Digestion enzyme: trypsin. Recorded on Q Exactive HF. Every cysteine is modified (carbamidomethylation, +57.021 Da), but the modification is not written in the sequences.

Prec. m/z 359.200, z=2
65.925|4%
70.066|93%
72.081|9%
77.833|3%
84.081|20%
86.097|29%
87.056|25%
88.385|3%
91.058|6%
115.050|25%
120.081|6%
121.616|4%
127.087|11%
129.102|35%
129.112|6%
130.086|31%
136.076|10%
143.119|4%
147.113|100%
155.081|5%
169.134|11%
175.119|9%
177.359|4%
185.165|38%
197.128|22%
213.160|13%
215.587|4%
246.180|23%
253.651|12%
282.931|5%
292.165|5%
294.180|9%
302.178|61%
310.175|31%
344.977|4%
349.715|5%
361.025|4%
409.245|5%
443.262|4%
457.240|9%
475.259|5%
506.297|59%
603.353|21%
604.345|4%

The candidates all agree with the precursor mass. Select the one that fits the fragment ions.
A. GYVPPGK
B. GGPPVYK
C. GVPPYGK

Answer: B
Matched fragment ions of the b and y series: 1 for A, 8 for B and 1 for C.

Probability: 0.99
Peak annotations: 147.113 = y1, 310.175 = y2, 409.245 = y3, 506.297 = y4, 253.651 = y4++, 603.353 = y5, 302.178 = y5++, 115.050 = b2, 129.102 = y1-H2O, 130.086 = y1-NH3, 292.165 = y2-H2O, 87.056 = a2, 127.087 = int GP-CO, 155.081 = int GP, 169.134 = int PV-CO, 197.128 = int PV, 294.180 = int PPV, 457.240 = int PPVY, 70.066 = Imm-P, 72.081 = Imm-V, 84.081 = Imm-K-NH3, 136.076 = Imm-Y